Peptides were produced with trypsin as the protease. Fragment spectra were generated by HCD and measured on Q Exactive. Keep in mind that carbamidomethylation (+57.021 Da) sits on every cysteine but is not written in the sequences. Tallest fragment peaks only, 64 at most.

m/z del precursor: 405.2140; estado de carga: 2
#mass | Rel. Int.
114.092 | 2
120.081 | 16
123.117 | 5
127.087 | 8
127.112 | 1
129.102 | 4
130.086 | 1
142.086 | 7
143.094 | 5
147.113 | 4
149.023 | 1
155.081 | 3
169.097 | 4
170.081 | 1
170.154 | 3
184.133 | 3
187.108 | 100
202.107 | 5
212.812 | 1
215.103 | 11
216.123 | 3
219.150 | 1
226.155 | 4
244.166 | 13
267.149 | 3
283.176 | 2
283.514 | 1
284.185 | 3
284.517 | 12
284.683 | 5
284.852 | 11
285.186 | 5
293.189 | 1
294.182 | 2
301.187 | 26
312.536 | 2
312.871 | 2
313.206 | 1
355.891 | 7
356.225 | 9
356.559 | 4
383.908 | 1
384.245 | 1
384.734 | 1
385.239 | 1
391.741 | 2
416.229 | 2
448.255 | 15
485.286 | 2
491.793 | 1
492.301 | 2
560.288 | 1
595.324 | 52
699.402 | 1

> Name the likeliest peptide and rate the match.
DVFFGPK (almost certain)

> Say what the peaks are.
Imm-F (120.08), internal GP-CO (127.09), y1-H2O (129.10), y1-NH3 (130.09), y1 (147.11), internal GP (155.08), a2 (187.11), b2 (215.10), y2-H2O (226.16), y2 (244.17), y3-H2O (283.18), y3 (301.19), y4 (448.26), y5 (595.32)